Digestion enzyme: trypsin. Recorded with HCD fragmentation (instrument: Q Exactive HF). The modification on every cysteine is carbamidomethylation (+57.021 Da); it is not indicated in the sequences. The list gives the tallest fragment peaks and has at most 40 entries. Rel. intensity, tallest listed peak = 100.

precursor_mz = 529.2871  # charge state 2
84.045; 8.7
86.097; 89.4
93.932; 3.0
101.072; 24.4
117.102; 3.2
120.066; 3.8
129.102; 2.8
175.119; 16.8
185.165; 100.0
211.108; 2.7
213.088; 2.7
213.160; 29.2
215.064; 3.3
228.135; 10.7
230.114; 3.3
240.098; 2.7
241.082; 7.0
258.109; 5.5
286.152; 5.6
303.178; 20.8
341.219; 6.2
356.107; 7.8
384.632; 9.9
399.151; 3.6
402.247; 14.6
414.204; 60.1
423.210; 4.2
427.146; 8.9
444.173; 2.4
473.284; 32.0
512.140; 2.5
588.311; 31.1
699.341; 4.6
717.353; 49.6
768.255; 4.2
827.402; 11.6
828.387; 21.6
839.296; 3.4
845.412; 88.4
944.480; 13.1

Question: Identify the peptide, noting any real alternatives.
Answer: IVQEDAVQR
Confidence in the match: 99%

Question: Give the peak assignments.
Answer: 175.119: y1 +R, 303.178: y2 +Q, 402.247: y3 +V, 473.284: y4 +A, 588.311: y5 +D, 717.353: y6 +E, 845.412: y7 +Q, 423.210: y7++, 944.480: y8 +V, 213.160: b2 +IV, 341.219: b3 +Q, 286.152: y2-NH3, 699.341: y6-H2O, 827.402: y7-H2O, 828.387: y7-NH3, 414.204: y7-H2O++, 185.165: a2, 228.135: int(VQ), 230.114: int(QE-CO), 240.098: int(QE-H2O), 258.109: int(QE), 444.173: int(QEDA), 84.045: E-H2O immonium, 86.097: L/I immonium, 101.072: Q immonium

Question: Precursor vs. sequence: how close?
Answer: Calc. m/z 529.2855, error +3.1 ppm.

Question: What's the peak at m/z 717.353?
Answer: m/z 717.353 is identified as y6, representing the last 6 residues (EDAVQR), charge 1+.

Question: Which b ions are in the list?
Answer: b2 and b3.